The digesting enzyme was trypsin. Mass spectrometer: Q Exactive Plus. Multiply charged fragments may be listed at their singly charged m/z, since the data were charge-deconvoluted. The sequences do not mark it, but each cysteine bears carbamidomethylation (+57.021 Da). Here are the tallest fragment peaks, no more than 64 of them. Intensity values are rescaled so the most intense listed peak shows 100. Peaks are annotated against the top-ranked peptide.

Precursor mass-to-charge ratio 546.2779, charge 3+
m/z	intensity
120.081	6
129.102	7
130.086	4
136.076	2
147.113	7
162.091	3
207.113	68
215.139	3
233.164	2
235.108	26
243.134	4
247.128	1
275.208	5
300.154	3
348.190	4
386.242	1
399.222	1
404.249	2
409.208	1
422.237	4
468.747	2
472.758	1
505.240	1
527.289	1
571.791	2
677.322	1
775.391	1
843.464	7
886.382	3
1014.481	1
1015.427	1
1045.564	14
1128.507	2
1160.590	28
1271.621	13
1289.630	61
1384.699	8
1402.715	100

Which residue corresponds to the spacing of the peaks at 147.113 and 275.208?
The gap amounts to 128.095; the matching residue is lysine (K) at residue mass 128.095.

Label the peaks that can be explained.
[(147.113, "y1"), (275.208, "y2"), (404.249, "y3"), (843.464, "y7"), (422.237, "y7 2+"), (472.758, "y8 2+"), (1045.564, "y9"), (1160.590, "y10"), (1289.630, "y11"), (1402.715, "y12"), (775.391, "y13 2+"), (235.108, "b2"), (348.190, "b3"), (129.102, "y1-H2O"), (130.086, "y1-NH3"), (386.242, "y3-H2O"), (571.791, "y10-H2O 2+"), (1271.621, "y11-H2O"), (1384.699, "y12-H2O"), (207.113, "a2"), (215.139, "int. LE-CO"), (243.134, "int. LE"), (300.154, "int. TTP"), (120.081, "imm F")]

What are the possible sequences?
SFLEDTTPARDEKK (0.99)

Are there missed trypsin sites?
2 left uncut: after R10 and K13.